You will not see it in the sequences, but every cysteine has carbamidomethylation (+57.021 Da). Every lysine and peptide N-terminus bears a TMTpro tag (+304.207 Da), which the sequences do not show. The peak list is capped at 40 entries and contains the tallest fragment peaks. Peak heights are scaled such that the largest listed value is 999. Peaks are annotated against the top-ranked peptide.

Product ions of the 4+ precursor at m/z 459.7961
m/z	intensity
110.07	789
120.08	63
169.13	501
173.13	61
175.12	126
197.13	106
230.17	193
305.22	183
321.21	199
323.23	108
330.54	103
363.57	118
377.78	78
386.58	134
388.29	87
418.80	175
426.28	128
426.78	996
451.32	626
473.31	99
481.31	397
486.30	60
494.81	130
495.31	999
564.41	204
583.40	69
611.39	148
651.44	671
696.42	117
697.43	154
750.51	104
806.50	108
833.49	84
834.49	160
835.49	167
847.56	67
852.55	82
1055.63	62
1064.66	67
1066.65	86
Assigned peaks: y1 = 451.32, y2 = 564.41, y3 = 651.44, y4 = 750.51, y5 = 847.56, b2 = 852.55, b2²⁺ = 426.78, b3²⁺ = 495.31, b3³⁺ = 330.54, b3-H2O²⁺ = 486.30, int PV-CO = 169.13, int PV = 197.13, imm(H) = 110.07, intact tag = 305.22
Assignment: KDHPVSLK
Reliability: confident, 99%
Could also be: none in contention
Formula: C65[13C]21H145N15[15N]6O21 | Precursor mass error: +5.6 ppm | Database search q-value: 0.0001 | Precursor neutral mass: 1835.155 Da | Stretches of unproven order: K1-D2

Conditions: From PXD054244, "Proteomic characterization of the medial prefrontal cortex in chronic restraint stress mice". Organism: Mus musculus. Medial prefrontal cortex lysed in SDS buffer with protease inhibitors, reduced with DTT, alkylated with iodoacetamide, acetone precipitated, digested, TMT labelled; LC-MS/MS on Orbitrap Fusion Lumos. Conditions of this sample: material: medial prefrontal cortex. Digestion was done with trypsin. Instrument used: Orbitrap Fusion Lumos.